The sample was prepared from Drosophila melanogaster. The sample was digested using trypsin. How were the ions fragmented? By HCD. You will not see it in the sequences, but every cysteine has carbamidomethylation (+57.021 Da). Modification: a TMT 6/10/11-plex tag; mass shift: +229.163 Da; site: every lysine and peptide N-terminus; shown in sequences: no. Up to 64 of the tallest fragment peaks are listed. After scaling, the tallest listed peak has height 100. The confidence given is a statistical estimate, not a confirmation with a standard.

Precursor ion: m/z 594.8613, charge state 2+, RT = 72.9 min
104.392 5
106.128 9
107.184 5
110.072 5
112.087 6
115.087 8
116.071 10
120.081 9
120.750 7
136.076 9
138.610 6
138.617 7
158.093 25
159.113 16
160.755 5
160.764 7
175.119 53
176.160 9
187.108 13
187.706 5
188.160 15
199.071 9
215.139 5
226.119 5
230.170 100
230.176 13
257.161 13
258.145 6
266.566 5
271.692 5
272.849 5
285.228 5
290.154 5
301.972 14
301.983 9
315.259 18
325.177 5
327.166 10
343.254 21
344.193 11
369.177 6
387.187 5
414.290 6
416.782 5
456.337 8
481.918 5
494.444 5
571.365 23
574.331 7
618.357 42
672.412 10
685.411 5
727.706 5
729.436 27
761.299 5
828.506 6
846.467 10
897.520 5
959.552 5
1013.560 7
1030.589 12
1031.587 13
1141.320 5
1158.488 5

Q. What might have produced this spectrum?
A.
- ILDTGVSVR: 99%

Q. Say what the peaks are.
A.
230.170,intact tag
175.119,y1
618.357,y6
729.436,b5
158.093,y1-NH3
571.365,b3
343.254,b1
315.259,a1
257.161,y2-NH3
344.193,y3-NH3
846.467,y8
672.412,b4
456.337,b2
112.087,R-NH3 immonium
828.506,b6
258.145,internal TGV
387.187,internal LDTG
897.520,b7-H2O

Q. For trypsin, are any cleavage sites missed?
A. It has none.

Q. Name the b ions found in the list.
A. b1, b2, b3, b4, b5 and b6.